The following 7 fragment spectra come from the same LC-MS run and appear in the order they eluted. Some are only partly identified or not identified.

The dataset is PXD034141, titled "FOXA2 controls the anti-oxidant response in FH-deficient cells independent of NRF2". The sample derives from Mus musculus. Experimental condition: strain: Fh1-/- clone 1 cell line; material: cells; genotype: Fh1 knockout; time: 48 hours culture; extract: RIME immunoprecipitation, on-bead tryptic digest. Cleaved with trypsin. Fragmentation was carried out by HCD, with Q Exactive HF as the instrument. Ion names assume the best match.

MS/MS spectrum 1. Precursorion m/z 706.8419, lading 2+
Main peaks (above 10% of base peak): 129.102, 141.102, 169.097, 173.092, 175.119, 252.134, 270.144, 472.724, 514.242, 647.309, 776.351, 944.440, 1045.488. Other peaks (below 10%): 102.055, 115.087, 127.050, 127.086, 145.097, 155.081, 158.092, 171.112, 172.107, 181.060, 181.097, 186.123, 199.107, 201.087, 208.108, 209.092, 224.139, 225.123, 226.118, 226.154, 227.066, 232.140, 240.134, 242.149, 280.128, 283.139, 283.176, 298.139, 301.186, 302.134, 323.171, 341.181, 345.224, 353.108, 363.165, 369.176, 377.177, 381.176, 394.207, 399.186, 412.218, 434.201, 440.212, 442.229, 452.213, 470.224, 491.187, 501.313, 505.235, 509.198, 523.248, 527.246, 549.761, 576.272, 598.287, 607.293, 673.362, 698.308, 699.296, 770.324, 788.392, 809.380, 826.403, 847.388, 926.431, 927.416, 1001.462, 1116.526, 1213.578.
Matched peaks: 673.362: y6, 788.392: y7 +D, 226.118: b2 +QP, 440.212: b4 +VD, 527.246: b5 +S, 129.102: y1-H2O, 226.154: y2-H2O, 208.108: b2-H2O, 209.092: b2-NH3, 412.218: a4
Sequence: QPVDSPDSDARPK via the M+1 peak
Confidence: 0.50
Could also be: something unlisted (0.50)

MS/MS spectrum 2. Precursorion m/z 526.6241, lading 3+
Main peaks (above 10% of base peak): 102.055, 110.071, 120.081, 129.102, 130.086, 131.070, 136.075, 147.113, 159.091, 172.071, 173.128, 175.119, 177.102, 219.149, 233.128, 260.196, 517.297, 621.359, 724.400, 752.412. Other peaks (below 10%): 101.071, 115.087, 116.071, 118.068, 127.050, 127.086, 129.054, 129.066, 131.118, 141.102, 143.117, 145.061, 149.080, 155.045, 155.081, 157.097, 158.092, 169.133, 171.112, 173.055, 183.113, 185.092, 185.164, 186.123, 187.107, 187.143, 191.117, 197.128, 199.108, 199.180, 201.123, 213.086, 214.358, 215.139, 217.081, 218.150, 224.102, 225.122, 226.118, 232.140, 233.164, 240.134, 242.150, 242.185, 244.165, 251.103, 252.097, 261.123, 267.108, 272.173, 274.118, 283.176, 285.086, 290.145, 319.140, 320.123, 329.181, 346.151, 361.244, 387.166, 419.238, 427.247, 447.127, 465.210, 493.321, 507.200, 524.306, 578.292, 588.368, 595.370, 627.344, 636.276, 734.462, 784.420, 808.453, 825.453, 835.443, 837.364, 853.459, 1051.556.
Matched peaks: 147.113: y1 +K, 260.196: y2 +L, 187.143: y3++ +L, 752.412: y6 +YSE, 853.459: y7 +T, 283.176: b3 +KPG, 724.400: b7, 825.453: b8 +T, 129.102: y1-H2O, 130.086: y1-NH3, 242.185: y2-H2O, 835.443: y7-H2O, 102.055: imm E, 136.075: imm Y
Sequence: KPGLDGRTYSELLK via the M+1 peak
Confidence: 0.70
Could also be: something unlisted (0.30)

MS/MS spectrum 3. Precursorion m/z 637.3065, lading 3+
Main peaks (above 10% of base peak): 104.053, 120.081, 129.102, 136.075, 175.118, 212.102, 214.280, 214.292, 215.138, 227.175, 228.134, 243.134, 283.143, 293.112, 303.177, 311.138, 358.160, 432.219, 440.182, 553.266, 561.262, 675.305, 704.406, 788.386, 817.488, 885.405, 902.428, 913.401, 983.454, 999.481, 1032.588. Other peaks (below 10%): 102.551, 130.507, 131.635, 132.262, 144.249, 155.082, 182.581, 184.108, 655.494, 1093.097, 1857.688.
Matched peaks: 175.118: y1 +R, 303.177: y2 +Q, 432.219: y3 +E, 561.262: y4 +E, 675.305: y5 +N, 788.386: y6 +L, 902.428: y7 +N, 999.481: y8 +P, 311.138: b2 +FY, 440.182: b3 +E, 553.266: b4 +I, 885.405: y7-NH3, 283.143: a2, 184.108: internal-PN-CO, 212.102: internal-PN, 215.138: internal-EI-CO, 227.175: internal-IL, 228.134: internal-LN, 243.134: internal-EI, 293.112: internal-YE, 104.053: imm M, 120.081: imm F, 136.075: imm Y
Sequence: FYEILNMPNLNEEQR
Confidence: 0.99
Could also be: none found
Mods: none | Cleavages seen: 11 of 14 | Protein match: Immunoglobulin G-binding protein A (spa, P38507) | Species: Staphylococcus aureus

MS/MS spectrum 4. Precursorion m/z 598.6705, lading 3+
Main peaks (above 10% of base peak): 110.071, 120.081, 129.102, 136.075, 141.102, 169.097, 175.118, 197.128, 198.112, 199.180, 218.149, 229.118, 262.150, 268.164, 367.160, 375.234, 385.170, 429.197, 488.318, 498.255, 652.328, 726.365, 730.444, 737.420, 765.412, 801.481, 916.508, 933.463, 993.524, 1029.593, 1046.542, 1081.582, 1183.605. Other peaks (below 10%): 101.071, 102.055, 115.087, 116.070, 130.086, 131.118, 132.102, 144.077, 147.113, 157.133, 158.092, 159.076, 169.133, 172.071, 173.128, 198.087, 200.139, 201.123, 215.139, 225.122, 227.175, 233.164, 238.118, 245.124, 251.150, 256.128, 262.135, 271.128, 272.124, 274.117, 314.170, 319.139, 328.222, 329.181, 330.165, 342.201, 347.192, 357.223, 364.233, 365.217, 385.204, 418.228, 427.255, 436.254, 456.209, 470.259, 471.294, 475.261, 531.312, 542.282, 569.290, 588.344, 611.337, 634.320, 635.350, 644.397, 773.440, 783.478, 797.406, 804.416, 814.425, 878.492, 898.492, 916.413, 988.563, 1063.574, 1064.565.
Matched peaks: 175.118: y1 +R, 262.150: y2 +S, 375.234: y3 +L, 488.318: y4 +I, 730.444: y5 +K[+114.0317], 801.481: y6 +A, 916.508: y7 +D, 1029.593: y8 +L, 169.097: b2 +AP, 268.164: b3 +V, 365.217: b4 +P, 436.254: b5 +A, 652.328: b7 +SE, 765.412: b8 +L, 878.492: b9 +L, 993.524: b10 +D, 1064.565: b11 +A, 158.092: y1-NH3, 245.124: y2-NH3, 357.223: y3-H2O, 471.294: y4-NH3, 898.492: y7-H2O, 634.320: b7-H2O, 1046.542: b11-H2O, 141.102: a2, 737.420: a8, 159.076: internal-AS, 169.133: internal-PV-CO, 173.128: internal-LS-CO, 197.128: internal-PV, 199.180: internal-LL-CO, 201.123: internal-LS, 227.175: internal-LL, 229.118: internal-LD, 238.118: internal-PAS-H2O, 256.128: internal-PAS, 314.170: internal-AK[+114.0317], 330.165: internal-SEL, 342.201: internal-LLD, 385.170: internal-PASE, 427.255: internal-AK[+114.0317]I, 429.197: internal-DAK[+114.0317], 498.255: internal-PASEL, 542.282: internal-LDAK[+114.0317], 611.337: internal-PASELL, 102.055: imm E
Sequence: APVPASELLDAK[+114.0317]ILSR
Confidence: 0.90
Could also be: none found
Mods: glutarylation on K12 | Cleavages seen: 13 of 15 | Protein match: Plectin (Plec, Q9QXS1) | Species: Mus musculus

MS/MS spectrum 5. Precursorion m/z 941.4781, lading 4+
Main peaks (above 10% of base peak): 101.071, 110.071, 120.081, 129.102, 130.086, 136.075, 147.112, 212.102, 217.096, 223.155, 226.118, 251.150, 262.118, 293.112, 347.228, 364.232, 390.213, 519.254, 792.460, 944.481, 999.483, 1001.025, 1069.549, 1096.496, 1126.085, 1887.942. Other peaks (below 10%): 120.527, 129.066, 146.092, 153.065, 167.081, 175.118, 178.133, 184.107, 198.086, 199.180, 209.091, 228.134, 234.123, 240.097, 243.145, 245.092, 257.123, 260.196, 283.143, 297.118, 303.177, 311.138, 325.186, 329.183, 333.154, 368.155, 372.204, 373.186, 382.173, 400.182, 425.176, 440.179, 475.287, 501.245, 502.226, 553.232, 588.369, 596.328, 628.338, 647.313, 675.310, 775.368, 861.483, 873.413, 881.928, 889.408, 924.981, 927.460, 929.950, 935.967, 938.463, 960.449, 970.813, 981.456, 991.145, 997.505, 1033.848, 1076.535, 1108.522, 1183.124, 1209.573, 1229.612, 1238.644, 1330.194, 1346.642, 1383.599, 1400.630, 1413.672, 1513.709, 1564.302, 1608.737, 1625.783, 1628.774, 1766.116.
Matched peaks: 147.112: y1 +K, 260.196: y2 +L, 347.228: y3 +S, 475.287: y4 +Q, 588.369: y5 +I, 792.460: y7 +GF, 596.328: y10++ +QRN[+0.9840], 1887.942: y16, 944.481: y16++, 1001.025: y17++ +L, 1069.549: y18++ +H, 1126.085: y19++ +L, 262.118: b2 +FN, 390.213: b3 +K, 519.254: b4 +E, 647.313: b5 +Q, 775.368: b6 +Q, 889.408: b7 +N, 960.449: b8 +A, 1625.783: b13, 881.928: b14++ +H, 938.463: b15++ +L, 991.145: b24+++, 129.102: y1-H2O, 130.086: y1-NH3, 935.967: y16-NH3++, 1238.644: y21-NH3++, 245.092: b2-NH3, 372.204: b3-H2O, 373.186: b3-NH3, 501.245: b4-H2O, 502.226: b4-NH3, 873.413: b14-NH3++, 929.950: b15-NH3++, 234.123: a2, 184.107: internal-PN-CO, 212.102: internal-PN, 223.155: internal-LH-CO, 228.134: internal-NL, 243.145: internal-NK, 251.150: internal-LH, 257.123: internal-QQ, 283.143: internal-FY-CO, 293.112: internal-YE, 311.138: internal-FY, 325.186: internal-LPN, 329.183: internal-IQS, 333.154: internal-NAF, 364.232: internal-ILH, 382.173: internal-AFY, 440.179: internal-FYE, 101.071: imm Q, 110.071: imm H, 120.081: imm F, 136.075: imm Y
Sequence: FNKEQQNAFYEILHLPNLNEEQRN[+0.9840]GFIQSLK
Confidence: 0.95
Could also be: none found
Mods: deamidation on N24 | Cleavages seen: 18 of 30 | Protein match: Immunoglobulin G-binding protein A (spa, P38507) | Species: Staphylococcus aureus

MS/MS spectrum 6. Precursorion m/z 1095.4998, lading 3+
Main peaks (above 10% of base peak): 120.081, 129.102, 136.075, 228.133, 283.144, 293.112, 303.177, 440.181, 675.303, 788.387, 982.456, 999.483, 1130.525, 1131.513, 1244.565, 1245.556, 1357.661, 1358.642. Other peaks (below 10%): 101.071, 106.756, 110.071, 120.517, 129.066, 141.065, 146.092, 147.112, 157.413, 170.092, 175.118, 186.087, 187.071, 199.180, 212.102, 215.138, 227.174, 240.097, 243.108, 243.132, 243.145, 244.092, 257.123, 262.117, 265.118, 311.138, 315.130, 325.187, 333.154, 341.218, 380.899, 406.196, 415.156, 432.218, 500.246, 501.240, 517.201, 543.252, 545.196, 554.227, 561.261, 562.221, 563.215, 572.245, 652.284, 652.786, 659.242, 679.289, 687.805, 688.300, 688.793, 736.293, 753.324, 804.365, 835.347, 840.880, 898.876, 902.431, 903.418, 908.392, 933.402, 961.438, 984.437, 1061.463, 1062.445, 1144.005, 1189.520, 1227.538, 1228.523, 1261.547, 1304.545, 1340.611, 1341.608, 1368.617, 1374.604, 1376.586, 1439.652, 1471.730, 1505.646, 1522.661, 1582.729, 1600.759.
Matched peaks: 175.118: y1 +R, 303.177: y2 +Q, 432.218: y3 +E, 561.261: y4 +E, 675.303: y5 +N, 788.387: y6 +L, 902.431: y7 +N, 999.483: y8 +P, 500.246: y8++, 1130.525: y9 +M, 1245.556: y10 +N[+0.9840], 1358.642: y11 +L, 1471.730: y12 +I, 1600.759: y13 +E, 187.071: b2 +AD, 415.156: b4 +NN, 562.221: b5 +F, 804.365: b7 +NK, 933.402: b8 +E, 1061.463: b9 +Q, 1189.520: b10 +Q, 652.284: b11++ +N, 1374.604: b12 +A, 687.805: b12++, 543.252: y4-H2O, 982.456: y8-NH3, 1227.538: y10-H2O, 1228.523: y10-NH3, 1340.611: y11-H2O, 1341.608: y11-NH3, 545.196: b5-NH3, 659.242: b6-NH3, 679.289: b12-NH3++, 898.876: b15-NH3++, 186.087: internal-NA, 199.180: internal-IL-CO, 212.102: internal-PN, 215.138: internal-EI-CO, 227.174: internal-IL, 228.133: internal-NL, 243.108: internal-QN, 243.132: internal-EI, 243.145: internal-NK, 244.092: internal-NE, 257.123: internal-QQ, 262.117: internal-NF, 265.118: internal-YE-CO, 283.144: internal-FY-CO, 293.112: internal-YE, 311.138: internal-FY, 325.187: internal-PNL, 333.154: internal-NAF, 406.196: internal-YEI, 440.181: internal-FYE, 101.071: imm Q, 120.081: imm F, 136.075: imm Y, 652.786: b11++ 13C, 688.300: b12++ 13C
Sequence: ADNNFNKEQQNAFYEILN[+0.9840]MPNLNEEQR
Confidence: 0.95
Could also be: none found
Mods: deamidation on N18 | Cleavages seen: 22 of 26 | Protein match: Immunoglobulin G-binding protein A (spa, P38507) | Species: Staphylococcus aureus

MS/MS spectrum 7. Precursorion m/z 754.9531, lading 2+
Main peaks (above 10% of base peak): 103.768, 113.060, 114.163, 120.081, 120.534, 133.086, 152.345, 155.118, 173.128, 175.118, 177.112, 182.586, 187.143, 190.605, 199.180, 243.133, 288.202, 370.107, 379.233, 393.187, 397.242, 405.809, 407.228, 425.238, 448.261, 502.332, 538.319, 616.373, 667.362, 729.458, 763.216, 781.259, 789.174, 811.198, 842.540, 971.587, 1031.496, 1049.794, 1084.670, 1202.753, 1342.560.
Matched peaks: 175.118: y1 +R, 288.202: y2 +L, 502.332: y4 +TL, 616.373: y5 +N, 729.458: y6 +L, 842.540: y7 +L, 971.587: y8 +E, 1084.670: y9 +L, 243.133: b2 +EL, 425.238: b4 +S[-18.0106]I, 538.319: b5 +L, 667.362: b6 +E, 407.228: b4-H2O, 397.242: a4
Sequence: ELS[-18.0106]ILELLNTLLR
Confidence: 0.85
Could also be: something unlisted (0.15)
Mods: dehydration on S3 | Cleavages seen: 9 of 12 | Protein match: Myb-binding protein 1A (Mybbp1a, Q7TPV4) | Species: Mus musculus